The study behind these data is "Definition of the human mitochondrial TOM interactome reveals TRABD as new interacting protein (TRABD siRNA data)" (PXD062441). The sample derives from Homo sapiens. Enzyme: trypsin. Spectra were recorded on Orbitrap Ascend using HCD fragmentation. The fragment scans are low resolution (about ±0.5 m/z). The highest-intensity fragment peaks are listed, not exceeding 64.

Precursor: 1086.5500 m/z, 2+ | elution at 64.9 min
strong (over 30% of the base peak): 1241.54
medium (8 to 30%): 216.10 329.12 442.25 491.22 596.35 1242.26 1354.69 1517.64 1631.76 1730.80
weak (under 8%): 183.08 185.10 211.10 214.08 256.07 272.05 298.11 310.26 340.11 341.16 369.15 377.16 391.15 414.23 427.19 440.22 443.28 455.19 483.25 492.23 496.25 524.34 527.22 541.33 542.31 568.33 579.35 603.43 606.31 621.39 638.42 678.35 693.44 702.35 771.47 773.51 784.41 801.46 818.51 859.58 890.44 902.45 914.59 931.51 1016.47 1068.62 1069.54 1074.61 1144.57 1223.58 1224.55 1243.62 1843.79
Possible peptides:
1) TNLIVNYLPQNMTQDELR[Label:13C(6)15N(4)] [0.99]
Mods: a heavy SILAC label on R18; Chemical formula: C87[13C]6H152N22[15N]4O31S; Error: -3.0 ppm; Explained intensity: 64%; Backbone bonds with an ion: 15 of 17; Neutral mass: 2171.085 Da
Ion assignments: y1 = 185.10 | b2 = 216.10 | y2 = 298.11 | b3 = 329.12 | a4 = 414.23 | y3 = 427.19 | b4 = 442.25 | b5 = 541.33 | y4 = 542.31 | y10++ = 621.39 | b6-NH3 = 638.42 | y6 = 771.47 | b7-NH3 = 801.46 | b7 = 818.51 | y7 = 902.45 | b8-NH3 = 914.59 | b8 = 931.51 | y8 = 1016.47 | y9 = 1144.57 | y10-H2O = 1223.58 | y10-NH3 = 1224.55 | y10 = 1241.54 | y11 = 1354.69 | y12 = 1517.64 | y13 = 1631.76 | y14 = 1730.80 | y15 = 1843.79